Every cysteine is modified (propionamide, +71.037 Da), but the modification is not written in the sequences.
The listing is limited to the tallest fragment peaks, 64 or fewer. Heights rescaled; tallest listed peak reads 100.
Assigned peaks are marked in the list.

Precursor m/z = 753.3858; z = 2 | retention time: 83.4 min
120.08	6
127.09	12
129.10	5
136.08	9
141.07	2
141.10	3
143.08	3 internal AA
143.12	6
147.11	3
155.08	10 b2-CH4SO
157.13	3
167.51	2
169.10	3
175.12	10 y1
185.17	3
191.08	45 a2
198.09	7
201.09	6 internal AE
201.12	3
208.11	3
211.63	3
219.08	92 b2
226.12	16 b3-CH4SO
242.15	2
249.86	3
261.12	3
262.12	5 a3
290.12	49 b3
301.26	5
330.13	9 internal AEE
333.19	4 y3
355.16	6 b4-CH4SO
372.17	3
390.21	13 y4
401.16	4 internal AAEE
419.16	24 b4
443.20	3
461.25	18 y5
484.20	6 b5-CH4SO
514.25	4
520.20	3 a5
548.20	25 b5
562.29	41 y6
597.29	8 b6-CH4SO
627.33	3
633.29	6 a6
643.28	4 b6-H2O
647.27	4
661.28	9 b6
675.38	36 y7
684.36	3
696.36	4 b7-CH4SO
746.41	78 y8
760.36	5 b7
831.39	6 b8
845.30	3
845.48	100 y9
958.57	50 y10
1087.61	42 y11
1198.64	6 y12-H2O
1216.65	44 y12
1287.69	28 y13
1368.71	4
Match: M[+15.9949]AAEEIVALTAGGTR
Confidence: 99%
Mods: oxidation on M1
Formula: C62H108N18O23S
Precursor mass error: +1.0 ppm
Matched intensity: 88%
Measured neutral mass: 1504.757 Da
Order not fixed by the main ion series: M1-A2, G13-T14

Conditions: Conditions of this sample: method: Q Exactive HF. Protein cleavage by trypsin. Peptide fragmentation: HCD.